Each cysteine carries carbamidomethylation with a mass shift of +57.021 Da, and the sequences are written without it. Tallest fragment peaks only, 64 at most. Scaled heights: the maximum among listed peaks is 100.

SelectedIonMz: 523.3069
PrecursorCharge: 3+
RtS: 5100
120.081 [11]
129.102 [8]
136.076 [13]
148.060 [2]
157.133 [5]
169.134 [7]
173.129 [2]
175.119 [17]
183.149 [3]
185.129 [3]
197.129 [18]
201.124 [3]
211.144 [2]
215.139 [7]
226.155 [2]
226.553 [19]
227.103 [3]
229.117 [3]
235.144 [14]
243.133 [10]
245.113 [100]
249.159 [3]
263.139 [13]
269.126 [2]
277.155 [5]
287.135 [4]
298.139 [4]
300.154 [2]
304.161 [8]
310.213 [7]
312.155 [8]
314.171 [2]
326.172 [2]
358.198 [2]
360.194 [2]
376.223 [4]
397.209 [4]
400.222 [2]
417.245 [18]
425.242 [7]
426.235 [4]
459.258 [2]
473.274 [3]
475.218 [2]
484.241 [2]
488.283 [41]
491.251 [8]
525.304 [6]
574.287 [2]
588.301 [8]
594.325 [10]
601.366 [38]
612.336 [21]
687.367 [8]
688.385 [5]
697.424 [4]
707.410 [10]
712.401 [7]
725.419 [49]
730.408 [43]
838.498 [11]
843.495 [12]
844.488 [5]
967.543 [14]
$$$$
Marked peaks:
m/z 175.119: y1 +R
m/z 304.161: y2 +E
m/z 417.245: y3 +L
m/z 488.283: y4 +A
m/z 601.366: y5 +L
m/z 730.408: y6 +E
m/z 843.495: y7 +I
m/z 226.155: b2 +KP
m/z 426.235: b4 +EA
m/z 525.304: b5 +V
m/z 612.336: b6 +S
m/z 725.419: b7 +I
m/z 838.498: b8 +I
m/z 967.543: b9 +E
m/z 287.135: y2-NH3
m/z 400.222: y3-NH3
m/z 712.401: y6-H2O
m/z 594.325: b6-H2O
m/z 707.410: b7-H2O
m/z 697.424: a7
m/z 157.133: internal LA-CO
m/z 173.129: internal SI-CO
m/z 185.129: internal LA
m/z 201.124: internal SI
m/z 215.139: internal IE-CO
m/z 227.103: internal PE
m/z 243.133: internal IE
m/z 298.139: internal PEA
m/z 300.154: internal EAV
m/z 314.171: internal ELA
m/z 397.209: internal PEAV
m/z 484.241: internal PEAVS
Peptide call: KPEAVSIIELALER
Assignment confidence: 99%
Not ruled out: none found
Modifications: none
Mass error: +0.5 ppm
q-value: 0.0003

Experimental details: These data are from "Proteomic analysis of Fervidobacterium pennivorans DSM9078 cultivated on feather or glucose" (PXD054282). Sample origin: Fervidobacterium pennivorans DSM 9078. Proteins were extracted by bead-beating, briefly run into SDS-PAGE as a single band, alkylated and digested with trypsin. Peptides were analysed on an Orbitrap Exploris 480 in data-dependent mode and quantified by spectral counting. Experimental condition: strain: DSM 9078; genome: CP003260. The proteins underwent trypsin digestion. The instrument was Orbitrap Exploris 480.